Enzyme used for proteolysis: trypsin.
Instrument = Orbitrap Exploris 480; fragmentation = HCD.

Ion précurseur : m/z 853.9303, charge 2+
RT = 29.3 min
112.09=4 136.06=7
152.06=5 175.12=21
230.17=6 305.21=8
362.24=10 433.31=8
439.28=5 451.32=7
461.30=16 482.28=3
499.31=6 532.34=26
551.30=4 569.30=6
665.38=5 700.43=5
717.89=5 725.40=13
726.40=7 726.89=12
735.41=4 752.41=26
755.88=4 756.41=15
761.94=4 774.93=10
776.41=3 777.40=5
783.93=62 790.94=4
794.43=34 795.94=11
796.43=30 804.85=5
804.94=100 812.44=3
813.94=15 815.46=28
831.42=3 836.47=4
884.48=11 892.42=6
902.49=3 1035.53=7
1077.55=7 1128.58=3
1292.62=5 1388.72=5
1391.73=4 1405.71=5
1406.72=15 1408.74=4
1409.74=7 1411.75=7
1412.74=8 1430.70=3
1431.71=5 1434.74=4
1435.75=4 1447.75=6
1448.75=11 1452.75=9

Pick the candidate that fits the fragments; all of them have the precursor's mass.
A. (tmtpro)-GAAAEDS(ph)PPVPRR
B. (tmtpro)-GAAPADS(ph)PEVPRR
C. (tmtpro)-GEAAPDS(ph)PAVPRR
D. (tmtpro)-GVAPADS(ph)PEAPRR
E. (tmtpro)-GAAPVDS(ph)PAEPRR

Candidate D. Tally of matched b and y ions: 2 for A, 2 for B, 2 for C, 8 for D and 6 for E.

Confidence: firm
Matched peaks: 112.09 = Imm-R-NH3 | 175.12 = y1 | 305.21 = cleaved tag | 362.24 = b1 | 433.31 = a2 | 461.30 = b2 | 482.28 = y4-NH3 | 499.31 = y4 | 532.34 = b3 | 551.30 = int(PEAPR) | 700.43 = b5 | 717.89 = b12-H3PO4++ | 725.40 = y6 | 794.43 = y7-H3PO4 | 804.94 = precursor-H3PO4++ | 815.46 = b6 | 884.48 = b7-H3PO4 | 1077.55 = y10-H3PO4